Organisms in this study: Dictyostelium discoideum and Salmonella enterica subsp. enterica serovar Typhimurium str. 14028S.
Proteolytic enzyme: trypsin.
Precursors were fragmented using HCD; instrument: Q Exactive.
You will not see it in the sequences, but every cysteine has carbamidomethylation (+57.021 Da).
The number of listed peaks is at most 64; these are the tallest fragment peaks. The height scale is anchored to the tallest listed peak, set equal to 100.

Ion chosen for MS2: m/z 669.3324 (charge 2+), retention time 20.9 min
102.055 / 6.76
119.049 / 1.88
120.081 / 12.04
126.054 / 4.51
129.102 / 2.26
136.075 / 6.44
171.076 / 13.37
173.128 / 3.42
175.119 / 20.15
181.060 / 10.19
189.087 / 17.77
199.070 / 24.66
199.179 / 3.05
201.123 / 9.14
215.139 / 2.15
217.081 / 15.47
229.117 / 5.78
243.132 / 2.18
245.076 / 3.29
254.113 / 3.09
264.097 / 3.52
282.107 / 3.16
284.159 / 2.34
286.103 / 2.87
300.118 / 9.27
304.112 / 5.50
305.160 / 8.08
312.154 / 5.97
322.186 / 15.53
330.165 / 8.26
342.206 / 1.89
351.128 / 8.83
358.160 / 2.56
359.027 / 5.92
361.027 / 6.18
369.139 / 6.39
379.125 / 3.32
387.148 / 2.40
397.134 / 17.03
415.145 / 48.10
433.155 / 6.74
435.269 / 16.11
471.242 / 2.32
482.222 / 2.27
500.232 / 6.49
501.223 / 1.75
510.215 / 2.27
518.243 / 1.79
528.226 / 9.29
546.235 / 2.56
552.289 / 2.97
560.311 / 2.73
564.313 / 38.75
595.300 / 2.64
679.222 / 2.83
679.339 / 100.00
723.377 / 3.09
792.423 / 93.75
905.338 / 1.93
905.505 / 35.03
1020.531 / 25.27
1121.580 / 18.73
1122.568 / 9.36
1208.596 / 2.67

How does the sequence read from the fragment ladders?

The precursor's neutral mass is 1336.650 Da, given m/z 669.3324 and charge 2+.

y ions read from the C-terminal end; the starting point is water plus a proton (19.018):
y1 175.119: +156.101 = R
y2 322.186: +147.067 = F
y3 435.269: +113.083 = L/I
y4 564.313: +129.044 = E
y5 679.339: +115.026 = D
y6 792.423: +113.084 = L/I
y7 905.505: +113.082 = L/I
y8 1020.531: +115.026 = D
y9 1121.580: +101.049 = T
Difference between MH+ and the last y ion: 216.08 = maybe D + T, or E + S; order not shown

b ions: N-terminus first, starting mass one proton (1.007):
b2 217.081: +216.074 = maybe D + T, or E + S; order not shown
b4 433.155: +216.074 = maybe D + T, or E + S; order not shown
b5 546.235: +113.080 = L/I

These singly charged ions give only part of the sequence: {216.074}TDLLDELFR. Any L could be I.

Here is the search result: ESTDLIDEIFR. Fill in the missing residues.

The gap of 216.074 is ES, calculated 216.075.
The peptide's calculated mass is 1336.651 Da.

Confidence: confident
What each peak is: 175.119 is y_1, 322.186 is y_2, 435.269 is y_3, 564.313 is y_4, 679.339 is y_5, 792.423 is y_6, 905.505 is y_7, 1020.531 is y_8, 1121.580 is y_9, 217.081 is b_2, 433.155 is b_4, 546.235 is b_5, 305.160 is y_2-NH3, 552.289 is y_9-H2O^2, 199.070 is b_2-H2O, 300.118 is b_3-H2O, 415.145 is b_4-H2O, 528.226 is b_5-H2O, 102.055 is a_1, 189.087 is a_2, 518.243 is a_5, 201.123 is int(DL-CO), 215.139 is int(EI-CO), 229.117 is int(DL), 243.132 is int(EI), 245.076 is int(DE), 286.103 is int(STD-H2O), 304.112 is int(STD), 312.154 is int(TDL-H2O), 330.165 is int(TDL), 358.160 is int(IDE), 471.242 is int(LIDE), 120.081 is F immonium